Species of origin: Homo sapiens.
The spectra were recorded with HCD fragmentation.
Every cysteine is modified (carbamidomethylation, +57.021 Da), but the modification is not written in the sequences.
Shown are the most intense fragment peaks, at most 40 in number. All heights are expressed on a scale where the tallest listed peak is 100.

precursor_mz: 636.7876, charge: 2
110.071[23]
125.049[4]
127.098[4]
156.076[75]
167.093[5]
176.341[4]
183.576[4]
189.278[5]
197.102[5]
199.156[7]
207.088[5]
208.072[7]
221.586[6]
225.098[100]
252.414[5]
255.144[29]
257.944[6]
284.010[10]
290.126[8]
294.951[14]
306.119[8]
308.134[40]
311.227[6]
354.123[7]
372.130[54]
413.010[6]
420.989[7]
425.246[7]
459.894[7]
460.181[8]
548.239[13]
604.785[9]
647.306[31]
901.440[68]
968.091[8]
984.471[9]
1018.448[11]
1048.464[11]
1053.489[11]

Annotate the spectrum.
y1 +H at 156.08, y2 +V at 255.14, y4 +AV at 425.25, y8 at 901.44, y9 +M[+15.9949] at 1048.46, b2 +SH at 225.10, b3 +M[+15.9949] at 372.13, b8^2 at 460.18, b9 +V at 1018.45, y9-64 at 984.47, b2-18 at 207.09, b3-64 at 308.13, b3-18 at 354.12, b10-64 at 1053.49, a2 at 197.10, p-64^2 at 604.79, internal PYTDAV at 647.31, immonium H at 110.07

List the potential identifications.
SHM[+15.9949]PYTDAVVH [99%]

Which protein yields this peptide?
Cytochrome P450 2C8 (CYP2C8, P10632), residues 343 to 353; it is shared, with other genes numbering 2.

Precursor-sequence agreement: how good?
The theoretical value, m/z 636.7875, yields a relative error of +0.1 ppm.

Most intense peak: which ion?
m/z 225.098 represents b2, namely the first 2 residues (SH), charge 1+.

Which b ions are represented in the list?
b2, b3, b8 and b9.